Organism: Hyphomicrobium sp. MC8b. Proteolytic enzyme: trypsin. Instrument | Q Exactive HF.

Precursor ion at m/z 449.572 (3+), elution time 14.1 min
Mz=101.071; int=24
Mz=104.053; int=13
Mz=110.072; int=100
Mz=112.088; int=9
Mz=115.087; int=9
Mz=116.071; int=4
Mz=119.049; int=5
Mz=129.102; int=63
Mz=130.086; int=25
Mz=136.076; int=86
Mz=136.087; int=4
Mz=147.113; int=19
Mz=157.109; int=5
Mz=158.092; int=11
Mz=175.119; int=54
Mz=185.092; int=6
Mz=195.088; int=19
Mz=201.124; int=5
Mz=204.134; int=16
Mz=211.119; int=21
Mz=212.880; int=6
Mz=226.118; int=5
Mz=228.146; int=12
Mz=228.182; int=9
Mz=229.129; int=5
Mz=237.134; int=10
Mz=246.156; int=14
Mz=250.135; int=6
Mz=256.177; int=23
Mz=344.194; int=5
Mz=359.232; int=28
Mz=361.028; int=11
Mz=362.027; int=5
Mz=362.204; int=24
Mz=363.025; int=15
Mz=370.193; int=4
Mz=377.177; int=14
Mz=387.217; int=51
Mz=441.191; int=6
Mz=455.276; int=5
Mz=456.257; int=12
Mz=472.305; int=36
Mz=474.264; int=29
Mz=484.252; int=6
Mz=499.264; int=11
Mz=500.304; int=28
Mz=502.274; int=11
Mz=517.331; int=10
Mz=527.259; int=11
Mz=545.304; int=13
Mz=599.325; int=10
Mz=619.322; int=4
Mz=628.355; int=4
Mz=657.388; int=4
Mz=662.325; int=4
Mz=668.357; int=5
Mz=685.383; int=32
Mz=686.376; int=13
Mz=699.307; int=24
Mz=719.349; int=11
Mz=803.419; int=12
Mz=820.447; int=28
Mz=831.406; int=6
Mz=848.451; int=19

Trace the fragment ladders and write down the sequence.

The neutral mass is 1345.694 Da for the 3+ precursor at m/z 449.572.

The y-ion series, read from the C-terminus, with a start of 19.018 (water plus a proton):
y1 147.113: +128.095 = K
y2 204.134: +57.021 = G
y4 362.204: +158.070 = a gap that may be A + S, or G + T (this step gives no order)
y5 499.264: +137.060 = H
y6 662.325: +163.061 = Y
y7 719.349: +57.024 = G
The whole peptide (MH+) lies 627.35 above the last y ion, matching a gap of unknown composition

Beginning at a proton (1.007), read the b ions from the N-terminus:
b2 256.177: +255.170 = a gap that may be R + V (this step gives no order)
b3 387.217: +131.040 = M
b4 500.304: +113.087 = L/I
b5 628.355: +128.051 = Q
b6 685.383: +57.028 = G
b7 848.451: +163.068 = Y

Combined: [255.170 Da]MLQGYH[158.070 Da]GK. These steps give only the mass of each gap. L stands for leucine or isoleucine, which have the same mass.

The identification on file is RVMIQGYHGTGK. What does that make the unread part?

The gap of 255.170 is RV, calculated 255.170.
The gap of 158.070 is GT, calculated 158.069.
Total: 1345.692 Da calculated, 1345.694 Da from the precursor.

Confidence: 99%
Peak labels:
  147.113 y1
  204.134 y2
  362.204 y4
  499.264 y5
  250.135 y5++
  662.325 y6
  719.349 y7
  256.177 b2
  387.217 b3
  500.304 b4
  628.355 b5
  685.383 b6
  848.451 b7
  129.102 y1-H2O
  130.086 y1-NH3
  344.194 y4-H2O
  370.193 b3-NH3
  668.357 b6-NH3
  484.252 b8-H2O++
  228.182 a2
  472.305 a4
  657.388 a6
  820.447 a7
  195.088 int(HG)
  101.071 Imm-Q
  104.053 Imm-M
  110.072 Imm-H
  112.088 Imm-R-NH3
  136.076 Imm-Y